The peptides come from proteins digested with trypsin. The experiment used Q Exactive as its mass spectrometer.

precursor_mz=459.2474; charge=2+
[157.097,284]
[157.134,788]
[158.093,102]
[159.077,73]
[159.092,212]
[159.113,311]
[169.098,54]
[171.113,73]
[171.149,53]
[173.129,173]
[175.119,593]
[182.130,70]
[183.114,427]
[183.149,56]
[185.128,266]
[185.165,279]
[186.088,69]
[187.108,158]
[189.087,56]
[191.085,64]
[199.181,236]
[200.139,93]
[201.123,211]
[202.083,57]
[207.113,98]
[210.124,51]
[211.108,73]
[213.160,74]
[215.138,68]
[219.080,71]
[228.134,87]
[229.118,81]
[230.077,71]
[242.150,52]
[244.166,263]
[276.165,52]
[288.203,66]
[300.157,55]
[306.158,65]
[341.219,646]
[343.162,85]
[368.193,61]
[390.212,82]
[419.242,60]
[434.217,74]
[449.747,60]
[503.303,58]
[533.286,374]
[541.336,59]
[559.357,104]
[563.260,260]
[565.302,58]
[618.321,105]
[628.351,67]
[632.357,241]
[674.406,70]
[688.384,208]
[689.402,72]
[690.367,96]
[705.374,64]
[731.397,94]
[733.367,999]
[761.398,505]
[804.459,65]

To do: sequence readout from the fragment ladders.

Charge 2+ and m/z 459.2474 put the neutral mass of the precursor at 916.480 Da.

Series: y; read from: C-terminus; start: water plus a proton (19.018):
y1 175.119: +156.101 = R
y2 306.158: +131.039 = M
y3 419.242: +113.084 = L/I
y4 533.286: +114.044 = N
y5 632.357: +99.071 = V
y6 761.398: +129.041 = E
Taking the last y ion from MH+ leaves 156.09 = maybe R, or G + V; order not shown

These singly charged ions give only part of the sequence: <156.09>EVNLMR. Read L as L or I.

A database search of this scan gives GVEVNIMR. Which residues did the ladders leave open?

156.09 Da is GV, whose residues add up to 156.090.
Total: 916.480 Da calculated, 916.480 Da from the precursor.

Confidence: confident
Matched peaks: y1+ (175.119), y6+ (761.398), y4+ (533.286), b2+ (157.097), y5+ (632.357), y1-NH3+ (158.093), EVN internal (343.162), y2+ (306.158), y3+ (419.242)